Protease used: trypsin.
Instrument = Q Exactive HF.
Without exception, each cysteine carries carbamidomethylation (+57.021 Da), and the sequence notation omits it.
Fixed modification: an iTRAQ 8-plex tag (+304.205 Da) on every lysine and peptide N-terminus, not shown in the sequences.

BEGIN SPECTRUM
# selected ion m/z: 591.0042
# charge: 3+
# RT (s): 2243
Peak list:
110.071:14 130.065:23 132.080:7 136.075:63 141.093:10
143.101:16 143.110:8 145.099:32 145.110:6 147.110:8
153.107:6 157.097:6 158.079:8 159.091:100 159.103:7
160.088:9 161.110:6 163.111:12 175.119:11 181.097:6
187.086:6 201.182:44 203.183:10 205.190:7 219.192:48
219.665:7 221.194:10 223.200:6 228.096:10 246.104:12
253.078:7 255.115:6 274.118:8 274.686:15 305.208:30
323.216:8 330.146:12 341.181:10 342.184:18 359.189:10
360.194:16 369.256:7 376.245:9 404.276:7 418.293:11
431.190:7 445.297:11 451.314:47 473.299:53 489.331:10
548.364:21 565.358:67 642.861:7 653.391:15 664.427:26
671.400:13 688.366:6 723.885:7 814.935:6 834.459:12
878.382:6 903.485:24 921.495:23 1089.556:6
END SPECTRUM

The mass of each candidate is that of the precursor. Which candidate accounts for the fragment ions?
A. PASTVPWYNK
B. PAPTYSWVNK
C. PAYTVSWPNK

PAPTYSWVNK, labeled B. Match counts for b and y ions: 3 for A, 7 for B and 3 for C.

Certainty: high, 99%
Peak labels: Y immonium at 136.08, W immonium at 159.09, SW internal at 274.12, intact tag at 305.21, y1 at 451.31, b2 at 473.30, y2 at 565.36, b4-H2O at 653.39, y3 at 664.43, b4 at 671.40, b5 at 834.46, b6-H2O at 903.49, b6 at 921.50, b7-H2O at 1089.56